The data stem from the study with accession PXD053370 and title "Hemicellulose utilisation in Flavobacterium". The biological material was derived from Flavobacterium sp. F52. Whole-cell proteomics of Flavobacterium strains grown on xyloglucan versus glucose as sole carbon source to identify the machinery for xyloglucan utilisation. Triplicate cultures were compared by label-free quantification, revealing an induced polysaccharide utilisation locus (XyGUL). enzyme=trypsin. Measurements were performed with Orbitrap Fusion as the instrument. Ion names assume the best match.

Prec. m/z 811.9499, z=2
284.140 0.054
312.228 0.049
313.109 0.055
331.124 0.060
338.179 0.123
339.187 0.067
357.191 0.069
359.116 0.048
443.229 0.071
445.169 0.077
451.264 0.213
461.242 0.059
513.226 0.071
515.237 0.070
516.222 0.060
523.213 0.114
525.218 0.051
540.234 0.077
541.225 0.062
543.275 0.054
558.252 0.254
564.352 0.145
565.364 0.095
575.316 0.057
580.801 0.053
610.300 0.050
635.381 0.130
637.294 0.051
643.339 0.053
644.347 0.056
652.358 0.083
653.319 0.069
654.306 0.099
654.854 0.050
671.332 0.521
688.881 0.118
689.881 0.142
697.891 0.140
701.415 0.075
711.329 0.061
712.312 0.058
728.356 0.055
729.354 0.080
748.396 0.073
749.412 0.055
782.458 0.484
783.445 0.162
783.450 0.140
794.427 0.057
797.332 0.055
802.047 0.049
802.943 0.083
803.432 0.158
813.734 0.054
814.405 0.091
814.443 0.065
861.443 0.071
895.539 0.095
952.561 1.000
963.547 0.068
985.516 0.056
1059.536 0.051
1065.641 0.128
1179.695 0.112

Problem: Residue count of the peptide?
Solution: Length: 14 residues.

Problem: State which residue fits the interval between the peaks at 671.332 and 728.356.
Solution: The separation is 57.024, consistent with glycine (G) at residue mass 57.021.

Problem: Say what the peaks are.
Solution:
y2 +YR 338.179
y3 +L 451.264
y4 +I 564.352
y5 +A 635.381
y6 +F 782.458
y7 +L 895.539
y8 +G 952.561
y9 +L 1065.641
y10 +N 1179.695
y12^2+ +QS 697.891
b5 558.252
b6 +L 671.332
b7 +G 728.356
b10 +LFA 1059.536
y12-H2O^2+ 688.881
b5-H2O 540.234
b5-NH3 541.225
b6-H2O 653.319
b6-NH3 654.306
b7-NH3 711.329
a6 643.339
prec-H2O^2+ 802.943
prec-NH3^2+ 803.432
internal-DQS 331.124
internal-DQSN 445.169

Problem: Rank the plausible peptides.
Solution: IDQSNLGLFAILYR
Estimated confidence: 99%
Other possibilities: nothing close

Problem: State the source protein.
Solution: Uncharacterized protein (SAMN02927916_1626, A0ABY0LJZ5, Flavobacterium anhuiense), residues 23 to 36; number of other genes with the same peptide: 1.

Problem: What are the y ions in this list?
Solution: y2, y3, y4, y5, y6, y7, y8, y9, y10 and y12.

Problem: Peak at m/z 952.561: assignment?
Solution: The peak at m/z 952.561 is assigned to y8, which represents the last 8 residues (GLFAILYR), charge 1+.

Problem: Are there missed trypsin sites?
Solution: None were missed.